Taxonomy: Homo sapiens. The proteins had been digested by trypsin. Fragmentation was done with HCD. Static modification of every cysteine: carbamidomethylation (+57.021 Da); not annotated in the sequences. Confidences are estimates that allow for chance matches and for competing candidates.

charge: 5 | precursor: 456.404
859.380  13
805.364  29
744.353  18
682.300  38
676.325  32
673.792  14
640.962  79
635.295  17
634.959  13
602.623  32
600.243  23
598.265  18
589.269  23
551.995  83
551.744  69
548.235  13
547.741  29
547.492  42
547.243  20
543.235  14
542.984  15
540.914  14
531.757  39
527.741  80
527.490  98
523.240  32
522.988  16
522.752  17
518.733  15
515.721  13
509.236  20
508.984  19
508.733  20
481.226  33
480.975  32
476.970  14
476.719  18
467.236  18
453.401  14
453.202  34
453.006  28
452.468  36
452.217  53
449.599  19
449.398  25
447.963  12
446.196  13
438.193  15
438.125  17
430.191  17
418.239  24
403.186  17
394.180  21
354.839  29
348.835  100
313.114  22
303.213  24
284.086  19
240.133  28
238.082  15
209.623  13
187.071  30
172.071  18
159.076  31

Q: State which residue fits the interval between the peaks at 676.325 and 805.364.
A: Gap 129.039: glutamate (E), residue mass 129.043.

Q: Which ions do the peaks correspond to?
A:
640.962,y16+++
531.757,y8++
682.300,y11++
523.240,y8-NH3++
676.325,y5
602.623,y15+++
354.839,y8+++
805.364,y6
418.239,y3
303.213,y2
600.243,b12-NH3++
589.269,y9++
394.180,y6-H2O++
172.071,b2
467.236,y7++
403.186,y6++
430.191,internal-EDGK
522.752,y8-H2O++
673.792,y11-NH3++
540.914,y13+++
209.623,y3++

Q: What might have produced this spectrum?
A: GNGEDGKEKGEDEKEEEDRK [90%]

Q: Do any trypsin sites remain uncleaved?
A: 4, after K7, K9, K14 and R19.